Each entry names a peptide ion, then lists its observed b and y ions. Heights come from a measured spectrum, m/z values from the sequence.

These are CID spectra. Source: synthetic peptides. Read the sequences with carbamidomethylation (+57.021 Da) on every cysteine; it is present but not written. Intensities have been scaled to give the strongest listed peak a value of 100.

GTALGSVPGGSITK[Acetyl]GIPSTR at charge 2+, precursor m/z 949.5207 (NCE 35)
363.199 2 y3
460.251 26 y4
551.317 4 y10²⁺
573.336 1 y5
586.320 6 b7
630.357 7 y6
656.865 3 y13²⁺
706.399 1 y14²⁺
800.462 2 y7
834.968 3 y17²⁺
901.510 4 y8
1014.594 1 y9
1101.626 1 y10
1158.648 2 y11
1215.669 2 y12
1268.684 3 b14
1312.722 100 y13
1411.790 2 y14
1438.790 18 b16
1498.822 1 y15
1555.844 1 y16

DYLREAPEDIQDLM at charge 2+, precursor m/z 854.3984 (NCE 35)
378.169 2 y3
506.228 7 y4
548.283 3 b4
601.788 3 b10²⁺
619.312 3 y5
665.817 5 b11²⁺
677.325 5 b5
715.353 7 y12²⁺
723.331 37 b12²⁺
734.339 2 y6
748.362 69 b6
779.873 100 b13²⁺
796.885 1 y13²⁺
845.415 3 b7
960.434 50 y8
974.458 11 b8
1031.471 4 y9
1089.485 9 b9
1160.514 2 y10
1202.569 25 b10
1316.615 2 y11
1330.627 11 b11
1445.654 7 b12

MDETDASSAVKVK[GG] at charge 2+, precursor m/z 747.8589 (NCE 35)
247.075 4 b2
261.156 32 y1
360.224 38 y2
376.117 6 b3
416.748 2 y7²⁺
452.267 1 y8²⁺
477.165 6 b4
488.319 100 y3
560.304 3 y10²⁺
568.250 2 b11²⁺
587.388 56 y4
592.192 15 b5
617.785 3 b12²⁺
624.825 14 y11²⁺
658.425 36 y5
663.229 16 b6
682.339 7 y12²⁺
832.489 66 y7
837.293 6 b8
903.526 31 y8
908.330 14 b9
1007.399 31 b10
1018.553 21 y9
1119.600 11 y10
1135.494 11 b11
1234.562 52 b12
1248.643 2 y11
1363.670 1 y12

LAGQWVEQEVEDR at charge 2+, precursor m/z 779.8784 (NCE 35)
290.146 11 y2
370.208 10 b4
419.188 26 y3
518.257 23 y4
556.288 16 b5
595.278 10 y9²⁺
647.299 22 y5
655.356 22 b6
659.307 6 y10²⁺
687.818 28 y11²⁺
723.336 5 y12²⁺
784.399 3 b7
904.401 100 y7
912.457 8 b8
1003.469 78 y8
1041.500 10 b9
1140.568 17 b10
1189.548 64 y9
1269.611 8 b11
1317.607 1 y10
1374.628 7 y11
1384.638 5 b12

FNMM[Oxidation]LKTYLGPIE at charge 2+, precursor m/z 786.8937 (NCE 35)
261.145 3 y2
262.119 6 b2
358.197 38 y3
393.159 5 b3
415.219 41 y4
441.714 1 b7²⁺
460.758 2 y8²⁺
517.300 1 y9²⁺
523.246 2 b8²⁺
528.303 20 y5
540.195 10 b4
590.818 3 y10²⁺
608.299 8 b10²⁺
653.279 30 b5
656.338 43 y11²⁺
691.366 14 y6
713.359 73 y12²⁺
792.414 1 y7
882.421 10 b7
920.509 37 y8
1033.593 22 y9
1045.484 29 b8
1158.569 100 b9
1180.628 16 y10
1215.590 45 b10
1311.669 12 y11
1312.643 8 b11
1425.712 3 y12

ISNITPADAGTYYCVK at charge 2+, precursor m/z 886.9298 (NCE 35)
315.166 2 b3
428.250 3 b4
529.298 10 b5
569.275 3 y4
622.784 2 y11²⁺
673.308 3 y12²⁺
732.339 3 y5
786.872 3 y14²⁺
812.415 3 b8
830.388 1 y15²⁺
833.386 2 y6
961.445 7 y8
1076.472 5 y9
1147.509 2 y10
1204.584 1 b12
1244.562 100 y11
1345.609 34 y12
1458.693 2 y13
1626.747 3 b15

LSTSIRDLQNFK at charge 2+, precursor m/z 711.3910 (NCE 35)
201.123 2 b2
294.181 24 y2
302.171 2 b3
389.203 12 b4
408.224 32 y3
443.753 7 b8²⁺
460.751 2 y7²⁺
502.287 5 b5
507.783 10 b9²⁺
517.293 22 y8²⁺
536.283 10 y4
560.809 17 y9²⁺
564.804 34 b10²⁺
611.333 49 y10²⁺
638.338 24 b11²⁺
649.367 71 y5
654.849 46 y11²⁺
658.388 24 b6
764.394 17 y6
773.415 100 b7
886.499 46 b8
920.495 20 y7
1014.558 85 b9
1033.579 34 y8
1120.611 7 y9
1128.601 71 b10
1221.659 5 y10
1275.669 76 b11

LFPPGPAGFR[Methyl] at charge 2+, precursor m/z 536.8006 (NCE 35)
261.160 2 b2
406.724 100 y8²⁺
715.389 2 y7
812.441 4 y8

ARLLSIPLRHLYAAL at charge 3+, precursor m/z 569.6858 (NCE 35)
203.139 9 y2
437.239 6 y4
478.787 84 y8²⁺
510.837 9 b9²⁺
527.314 25 y9²⁺
541.346 12 b5
550.324 9 y5
579.367 19 b10²⁺
635.909 53 b11²⁺
654.430 19 b6
717.441 53 b12²⁺
740.456 3 y13²⁺
752.959 100 b13²⁺
788.478 87 b14²⁺

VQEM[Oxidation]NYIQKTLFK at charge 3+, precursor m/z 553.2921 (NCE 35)
204.136 1 y3²⁺
228.134 22 b2
294.181 15 y2
318.708 1 y5²⁺
357.177 8 b3
407.265 8 y3
439.279 12 y7²⁺
504.212 15 b4
508.313 37 y4
520.811 28 y8²⁺
575.782 8 b9²⁺
577.832 5 y9²⁺
618.255 7 b5
626.306 5 b10²⁺
636.408 5 y5
651.350 22 y10²⁺
682.848 8 b11²⁺
715.871 100 y11²⁺
756.382 8 b12²⁺
764.466 8 y6
779.900 47 y12²⁺
781.319 9 b6
877.551 7 y7
894.403 1 b7
1154.657 2 y9

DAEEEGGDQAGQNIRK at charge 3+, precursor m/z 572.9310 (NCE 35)
187.071 7 b2
303.214 3 y2
316.114 9 b3
358.214 2 y6²⁺
393.733 3 y7²⁺
416.298 1 y3
445.157 14 b4
457.762 10 y8²⁺
515.275 6 y9²⁺
530.341 4 y4
543.786 21 y10²⁺
631.221 2 b6
636.818 53 y12²⁺
658.399 2 y5
701.339 63 y13²⁺
715.421 7 y6
765.861 100 y14²⁺
785.840 1 b15²⁺
786.458 5 y7
801.379 8 y15²⁺
803.269 2 b8
914.517 2 y8

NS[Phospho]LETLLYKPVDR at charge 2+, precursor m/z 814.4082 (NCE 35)
395.133 1 b3
486.267 32 y4
524.175 2 b4
552.824 4 y9²⁺
614.362 25 y5
617.346 4 y10²⁺
625.223 1 b5
673.888 16 y11²⁺
727.352 2 b12²⁺
738.307 2 b6
757.387 100 y12²⁺
777.425 23 y6
890.509 18 y7
1003.594 6 y8
1014.454 2 b8
1104.641 10 y9
1142.549 2 b9
1233.684 3 y10
1453.697 3 b12